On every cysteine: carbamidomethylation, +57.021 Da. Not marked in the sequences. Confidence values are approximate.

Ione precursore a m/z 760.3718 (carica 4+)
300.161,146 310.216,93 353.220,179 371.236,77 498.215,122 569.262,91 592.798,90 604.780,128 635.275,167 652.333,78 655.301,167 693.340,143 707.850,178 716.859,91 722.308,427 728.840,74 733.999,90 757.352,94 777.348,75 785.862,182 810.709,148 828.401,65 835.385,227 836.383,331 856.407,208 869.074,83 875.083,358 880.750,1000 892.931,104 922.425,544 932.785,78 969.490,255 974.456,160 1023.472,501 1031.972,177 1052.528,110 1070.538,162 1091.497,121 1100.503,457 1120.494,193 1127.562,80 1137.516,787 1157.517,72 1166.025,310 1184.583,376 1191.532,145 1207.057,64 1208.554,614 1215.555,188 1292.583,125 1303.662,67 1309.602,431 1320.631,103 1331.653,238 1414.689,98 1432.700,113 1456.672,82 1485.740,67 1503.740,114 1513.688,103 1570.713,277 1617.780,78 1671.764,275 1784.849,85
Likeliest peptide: ELGVPIVMHDYLTGGFTANTSLSHYCR 99%
PTMs: only the fixed ones
Elemental formula: C134H204N36O41S2
Calculated monoisotopic mass: 3037.4426 Da
Precursor mass error: +5.1 ppm
Intensity explained: 75%
Bond coverage: 22 of 26
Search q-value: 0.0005
Source protein: Ribulose bisphosphate carboxylase large chain (rbcL, O03042)
Location: 259-285
Organism: Arabidopsis thaliana
Order taken from the database: E1-L2, P5-I6, Y25-R27
Assigned peaks:
| m/z | ion |
|---|---|
| 498.215 | y3 |
| 635.275 | y4 |
| 722.308 | y5 |
| 835.385 | y6 |
| 922.425 | y7 |
| 1023.472 | y8 |
| 1137.516 | y9 |
| 569.262 | y9^2+ |
| 1208.554 | y10 |
| 604.780 | y10^2+ |
| 1309.602 | y11 |
| 655.301 | y11^2+ |
| 1456.672 | y12 |
| 728.840 | y12^2+ |
| 1513.688 | y13 |
| 757.352 | y13^2+ |
| 1570.713 | y14 |
| 785.862 | y14^2+ |
| 1671.764 | y15 |
| 836.383 | y15^2+ |
| 1784.849 | y16 |
| 892.931 | y16^2+ |
| 974.456 | y17^2+ |
| 1031.972 | y18^2+ |
| 1100.503 | y19^2+ |
| 733.999 | y19^3+ |
| 1166.025 | y20^2+ |
| 1215.555 | y21^2+ |
| 810.709 | y21^3+ |
| 1320.631 | y23^2+ |
| 880.750 | y23^3+ |
| 932.785 | y25^3+ |
| 300.161 | b3 |
| 1120.494 | y9-NH3 |
| 1191.532 | y10-NH3 |
| 1292.583 | y11-NH3 |
| 777.348 | y14-NH3^2+ |
| 1091.497 | y19-H2O^2+ |
| 1157.517 | y20-NH3^2+ |
| 310.216 | int. VPI |
| 693.340 | int. PIVMHD |

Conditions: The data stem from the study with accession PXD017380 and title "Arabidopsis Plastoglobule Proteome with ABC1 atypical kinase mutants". The sample was obtained from Arabidopsis thaliana. Experimental condition: strain: Col-0; time: 2.5 weeks growth; medium: soil, 16 hour photoperiod. Cleavage enzyme: trypsin. Spectra were acquired on Q Exactive.